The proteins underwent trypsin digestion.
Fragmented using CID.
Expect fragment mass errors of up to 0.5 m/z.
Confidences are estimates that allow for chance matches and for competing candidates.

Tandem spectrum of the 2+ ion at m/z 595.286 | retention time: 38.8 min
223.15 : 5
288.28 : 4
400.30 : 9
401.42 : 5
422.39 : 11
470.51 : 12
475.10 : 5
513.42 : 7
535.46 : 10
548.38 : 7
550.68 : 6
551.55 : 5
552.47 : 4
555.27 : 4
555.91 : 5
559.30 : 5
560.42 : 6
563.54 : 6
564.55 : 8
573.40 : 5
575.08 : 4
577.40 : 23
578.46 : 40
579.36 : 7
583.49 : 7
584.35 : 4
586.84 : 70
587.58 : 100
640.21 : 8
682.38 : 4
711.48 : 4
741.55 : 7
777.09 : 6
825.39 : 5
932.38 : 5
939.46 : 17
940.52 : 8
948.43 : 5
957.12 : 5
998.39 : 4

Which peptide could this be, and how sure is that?
- SYNNYM(+15.99)IIR: high, 99%

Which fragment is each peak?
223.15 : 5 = a(2)
288.28 : 4 = y(2)
400.30 : 9 = ?
401.42 : 5 = ?
422.39 : 11 = ?
470.51 : 12 = y(7)²⁺
475.10 : 5 = ?
513.42 : 7 = ?
535.46 : 10 = ?
548.38 : 7 = y(4)
550.68 : 6 = ?
551.55 : 5 = ?
552.47 : 4 = ?
555.27 : 4 = ?
555.91 : 5 = ?
559.30 : 5 = ?
560.42 : 6 = ?
563.54 : 6 = ?
564.55 : 8 = ?
573.40 : 5 = ?
575.08 : 4 = ?
577.40 : 23 = ?
578.46 : 40 = ?
579.36 : 7 = ?
583.49 : 7 = ?
584.35 : 4 = ?
586.84 : 70 = ?
587.58 : 100 = ?
640.21 : 8 = ?
682.38 : 4 = ?
711.48 : 4 = y(5)
741.55 : 7 = ?
777.09 : 6 = ?
825.39 : 5 = y(6)
932.38 : 5 = ?
939.46 : 17 = y(7)
940.52 : 8 = y(7) M+1
948.43 : 5 = ?
957.12 : 5 = ?
998.39 : 4 = b(8)-NH3

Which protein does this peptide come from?
Fibropellin-1 (A0A8W8JHD7), residues 294 to 302; the same sequence is also encoded elsewhere (other genes: 3).

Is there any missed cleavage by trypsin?
None present.